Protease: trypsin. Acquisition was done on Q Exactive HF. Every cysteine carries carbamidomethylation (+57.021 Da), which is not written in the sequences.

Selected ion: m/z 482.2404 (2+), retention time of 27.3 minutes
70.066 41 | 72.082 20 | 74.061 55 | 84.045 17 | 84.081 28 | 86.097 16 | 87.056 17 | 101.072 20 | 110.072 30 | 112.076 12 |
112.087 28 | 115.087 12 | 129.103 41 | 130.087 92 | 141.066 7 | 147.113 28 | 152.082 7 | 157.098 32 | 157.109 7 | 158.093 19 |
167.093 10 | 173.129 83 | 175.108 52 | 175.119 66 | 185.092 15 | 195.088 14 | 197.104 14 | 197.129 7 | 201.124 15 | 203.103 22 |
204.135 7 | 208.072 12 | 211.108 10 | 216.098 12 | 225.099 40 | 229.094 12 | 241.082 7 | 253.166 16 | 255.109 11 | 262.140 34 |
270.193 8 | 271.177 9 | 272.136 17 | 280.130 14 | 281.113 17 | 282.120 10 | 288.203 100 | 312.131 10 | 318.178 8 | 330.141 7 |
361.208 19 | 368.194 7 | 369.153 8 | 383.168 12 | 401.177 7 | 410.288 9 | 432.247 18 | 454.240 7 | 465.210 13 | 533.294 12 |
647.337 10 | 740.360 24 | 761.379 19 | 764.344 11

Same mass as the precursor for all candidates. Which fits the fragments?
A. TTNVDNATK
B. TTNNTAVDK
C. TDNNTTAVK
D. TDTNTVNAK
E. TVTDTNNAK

B, i.e. TTNNTAVDK. Per candidate, the matched b and y ions number 4 for A, 8 for B, 1 for C, 1 for D and 2 for E.

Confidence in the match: very strong
Identified fragments:
y_1-NH3: 130.087
a_1: 74.061
a_2: 175.108
y_1-H2O: 129.103
y_2: 262.140
y_1: 147.113
imm(K-NH3): 84.081
b_2: 203.103
imm(V): 72.082
y_7: 761.379
y_3: 361.208
y_4: 432.247
imm(N): 87.056
b_2-H2O: 185.092
y_5: 533.294
y_6: 647.337
int. TNN-H2O: 312.131
int. TNN: 330.141
int. NNTA: 401.177